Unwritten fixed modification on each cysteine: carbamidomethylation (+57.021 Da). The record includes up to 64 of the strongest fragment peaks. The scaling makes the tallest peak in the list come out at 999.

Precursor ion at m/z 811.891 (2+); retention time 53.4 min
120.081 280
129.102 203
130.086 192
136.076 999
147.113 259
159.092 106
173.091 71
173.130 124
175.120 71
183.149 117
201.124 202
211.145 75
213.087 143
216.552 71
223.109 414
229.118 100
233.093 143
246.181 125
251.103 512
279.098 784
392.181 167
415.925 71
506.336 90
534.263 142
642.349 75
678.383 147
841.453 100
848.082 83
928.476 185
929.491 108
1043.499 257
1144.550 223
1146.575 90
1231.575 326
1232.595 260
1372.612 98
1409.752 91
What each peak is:
147.113,y1 +K
246.181,y2 +V
506.336,y4 +FL
678.383,y6 +GD
841.453,y7 +Y
928.476,y8 +S
1043.499,y9 +D
1144.550,y10 +T
1231.575,y11 +S
279.098,b2 +YD
392.181,b3 +L
129.102,y1-H2O
130.086,y1-NH3
251.103,a2
173.130,int(LS-CO)
201.124,int(LS)
229.118,int(DL)
120.081,imm(F)
136.076,imm(Y)
Likeliest peptide: YDLSTDSYGDFLVK [secure, 99%]
Mods: none; Elemental formula: C74H107N15O26; Calculated monoisotopic mass: 1621.7512 Da; Cleavages seen: 10 of 13; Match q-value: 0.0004

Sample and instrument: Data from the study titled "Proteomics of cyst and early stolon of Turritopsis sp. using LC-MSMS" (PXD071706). Experimental condition: organism: Turritopsis sp; material: early stolon; treatment: mechanical injury. Cleaved with trypsin. The mass spectrometer used was LTQ Orbitrap, with HCD as the fragmentation method.